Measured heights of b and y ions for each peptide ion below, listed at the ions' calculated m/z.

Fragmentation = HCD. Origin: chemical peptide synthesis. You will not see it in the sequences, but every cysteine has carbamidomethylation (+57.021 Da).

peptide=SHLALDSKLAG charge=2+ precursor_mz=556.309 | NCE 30
147.08 4 y2
225.10 100 b2
260.16 5 y3
338.18 53 b3
388.26 3 y4
409.22 18 b4
426.73 5 b8²⁺
475.29 12 y5
483.27 18 b9²⁺
512.79 8 y10²⁺
518.79 14 b10²⁺
522.30 10 b5
590.31 5 y6
637.33 13 b6
703.40 9 y7
724.36 12 b7
774.44 19 y8
852.46 10 b8
887.52 18 y9

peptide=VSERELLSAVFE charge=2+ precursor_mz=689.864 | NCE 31
148.06 17 y1
295.13 100 y2
394.20 3 y3
414.23 2 b7²⁺
457.75 5 b8²⁺
472.25 1 b4
493.27 12 b9²⁺
542.80 2 b10²⁺
601.29 2 b5
714.38 5 b6
827.46 12 b7
914.49 8 b8
985.53 62 b9
1084.60 87 b10
1231.67 5 b11

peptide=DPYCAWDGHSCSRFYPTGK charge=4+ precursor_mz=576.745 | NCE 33
147.11 38 y1
204.13 38 y2
213.09 53 b2
305.18 9 y3
376.15 25 b3
402.23 68 y4
447.21 20 y11³⁺
466.22 45 y12³⁺
504.56 5 y13³⁺
536.18 5 b4
558.27 16 y9²⁺
565.30 11 y5
566.59 21 y14³⁺
590.27 45 y15³⁺
601.78 67 y10²⁺
607.22 3 b5
643.61 48 y16³⁺
670.31 33 y11²⁺
697.96 21 y17³⁺
698.82 83 y12²⁺
730.32 4 y18³⁺
756.34 100 y13²⁺
849.38 75 y14²⁺
884.90 57 y15²⁺
964.91 19 y16²⁺
1115.53 10 y9
1202.56 18 y10

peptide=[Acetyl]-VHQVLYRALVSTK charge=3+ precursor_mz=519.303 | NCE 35
147.11 100 y1
248.16 28 y2
279.15 51 b2
335.19 23 y3
407.20 21 b3
469.76 33 b7²⁺
505.28 39 b8²⁺
506.27 30 b4
525.82 11 y9²⁺
561.82 21 b9²⁺
575.35 51 y10²⁺
611.36 18 b10²⁺
639.38 79 y11²⁺
707.91 25 y12²⁺
1050.63 15 y9
1149.70 18 y10

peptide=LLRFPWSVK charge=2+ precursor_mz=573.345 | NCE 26
147.11 78 y1
227.18 9 b2
246.18 28 y2
333.21 26 y3
383.28 15 b3
407.24 5 b6²⁺
450.76 21 b7²⁺
500.29 14 b8²⁺
516.80 11 y8²⁺
530.34 13 b4
616.35 9 y5
763.41 18 y6
813.48 32 b6
900.51 65 b7
919.51 4 y7
999.58 100 b8

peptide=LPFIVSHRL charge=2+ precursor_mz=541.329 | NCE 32
132.10 7 y1
211.14 25 b2
288.20 5 y2
358.21 46 b3
362.73 5 y6²⁺
425.26 10 y3
436.26 11 y7²⁺
471.30 6 b4
475.78 4 b8²⁺
484.79 100 y8²⁺
512.29 44 y4
611.36 98 y5
724.45 75 y6
871.51 77 y7
968.57 19 y8

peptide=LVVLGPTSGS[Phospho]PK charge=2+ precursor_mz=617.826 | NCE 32
147.11 17 y1
213.16 100 b2
244.17 7 y2
312.23 43 b3
377.16 8 y7²⁺
405.67 4 y8²⁺
468.19 2 y4
555.22 5 y5
561.28 4 y11²⁺
656.27 5 y6
753.32 29 y7
810.34 79 y8
923.42 47 y9
1022.49 30 y10
1088.54 7 b11
1121.56 2 y11

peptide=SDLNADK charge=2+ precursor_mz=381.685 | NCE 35
147.11 66 y1
203.07 52 b2
262.14 100 y2
333.18 88 y3
430.19 36 b4
447.22 78 y4
560.30 65 y5
675.33 24 y6

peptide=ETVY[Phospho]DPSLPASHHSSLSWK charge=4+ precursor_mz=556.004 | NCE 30
147.11 12 y1
333.19 2 y2
412.88 40 y11³⁺
420.22 3 y3
491.25 4 y8²⁺
534.76 12 y9²⁺
550.27 3 y15³⁺
570.28 11 y10²⁺
618.81 100 y11²⁺
664.31 3 y17³⁺
675.35 10 y12²⁺
688.22 8 b5
707.37 7 y6
844.43 8 y7
872.31 7 b7
981.49 3 y8